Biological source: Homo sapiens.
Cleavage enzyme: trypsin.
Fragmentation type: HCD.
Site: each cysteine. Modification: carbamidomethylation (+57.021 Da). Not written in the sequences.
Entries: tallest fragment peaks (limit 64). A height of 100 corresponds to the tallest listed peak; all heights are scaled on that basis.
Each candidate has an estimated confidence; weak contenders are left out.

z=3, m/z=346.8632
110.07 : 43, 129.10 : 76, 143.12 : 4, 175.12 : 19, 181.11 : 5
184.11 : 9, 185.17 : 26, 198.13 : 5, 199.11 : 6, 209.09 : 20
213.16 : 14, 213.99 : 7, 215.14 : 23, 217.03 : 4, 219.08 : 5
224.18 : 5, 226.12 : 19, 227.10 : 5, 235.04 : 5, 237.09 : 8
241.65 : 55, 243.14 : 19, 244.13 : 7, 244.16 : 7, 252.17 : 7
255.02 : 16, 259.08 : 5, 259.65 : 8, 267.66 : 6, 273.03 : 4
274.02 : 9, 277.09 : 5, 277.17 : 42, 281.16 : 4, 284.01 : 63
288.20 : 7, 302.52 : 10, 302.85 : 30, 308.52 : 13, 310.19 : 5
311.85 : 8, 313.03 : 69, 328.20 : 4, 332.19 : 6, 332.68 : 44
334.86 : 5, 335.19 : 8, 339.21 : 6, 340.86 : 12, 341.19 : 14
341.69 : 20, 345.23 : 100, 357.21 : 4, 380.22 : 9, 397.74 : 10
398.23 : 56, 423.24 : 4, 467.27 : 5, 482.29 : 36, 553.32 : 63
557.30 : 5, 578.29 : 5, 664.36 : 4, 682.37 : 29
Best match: DKLQ[Deamidated]AHGIR
ID confidence: high, 99%
Modified residues: deamidation on Q4
Formula: C44H75N15O14
Precursor error: +5.7 ppm
Bond coverage: 8 of 8
Protein: Uridine 5'-monophosphate synthase (UMPS, P11172)
Location: 161-169
Protein's organism: Homo sapiens
Measured neutral mass: 1037.568 Da
Order not shown by the fragments: none
Fragment ions:
| m/z | ion |
|---|---|
| 345.23 | y3 |
| 553.32 | y5 |
| 398.23 | y7(2+) |
| 241.65 | y4(2+) |
| 110.07 | imm H |
| 277.17 | y5(2+) |
| 482.29 | y4 |
| 682.37 | y6 |
| 215.14 | internal LQ[Deamidated]-28 |
| 341.69 | y6(2+) |
| 226.12 | b2-18 |
| 175.12 | y1 |
| 243.14 | internal LQ[Deamidated] |
| 341.19 | p-17(3+) |
| 308.52 | y8(3+) |
| 340.86 | p-18(3+) |
| 288.20 | y2 |
| 339.21 | b3-18 |
| 557.30 | b5 |
| 227.10 | b2-17 |
| 328.20 | y3-17 |
| 357.21 | b3 |